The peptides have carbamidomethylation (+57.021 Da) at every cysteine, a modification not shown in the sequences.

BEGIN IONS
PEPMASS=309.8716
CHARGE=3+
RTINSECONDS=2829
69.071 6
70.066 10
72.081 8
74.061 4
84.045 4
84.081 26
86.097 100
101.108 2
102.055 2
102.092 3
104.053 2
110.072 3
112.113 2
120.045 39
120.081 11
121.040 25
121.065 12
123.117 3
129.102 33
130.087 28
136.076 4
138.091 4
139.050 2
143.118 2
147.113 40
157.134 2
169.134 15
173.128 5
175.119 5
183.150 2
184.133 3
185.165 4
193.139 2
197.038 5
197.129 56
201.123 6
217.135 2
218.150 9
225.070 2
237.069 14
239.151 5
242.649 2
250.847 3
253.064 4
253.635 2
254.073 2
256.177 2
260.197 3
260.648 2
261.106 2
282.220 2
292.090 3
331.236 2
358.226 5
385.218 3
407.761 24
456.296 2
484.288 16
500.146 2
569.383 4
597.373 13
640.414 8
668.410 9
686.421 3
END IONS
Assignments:
| m/z | ion |
|---|---|
| 147.113 | y1 +K |
| 74.061 | y1++ |
| 218.150 | y2 +A |
| 331.236 | y3 +L |
| 358.226 | y6++ +RVE |
| 407.761 | y7++ +V |
| 597.373 | b5 |
| 129.102 | y1-H2O |
| 130.087 | y1-NH3 |
| 201.123 | y2-NH3 |
| 185.165 | a2 |
| 385.218 | RVE internal |
| 484.288 | VRVE internal |
| 72.081 | immonium V |
| 84.045 | immonium E-H2O |
| 84.081 | immonium K-NH3 |
| 86.097 | immonium L/I |
| 101.108 | immonium K |
| 102.055 | immonium E |
Peptide matches:
1. IVRVELAK: 99%
Modifications: none
Formula: C42H78N12O11
Explained intensity: 52%
Cleavages seen: 5 of 7
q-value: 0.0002
Source protein: Large ribosomal subunit protein eL14 (rpl-14, Q9XVE9)
Protein positions: 122-129
Order taken from the database: R3-E5

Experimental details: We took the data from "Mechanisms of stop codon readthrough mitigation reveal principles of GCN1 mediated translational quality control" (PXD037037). The study's record names Caenorhabditis elegans and Homo sapiens. The sample was digested using trypsin. Spectra were recorded on Q Exactive HF using HCD fragmentation.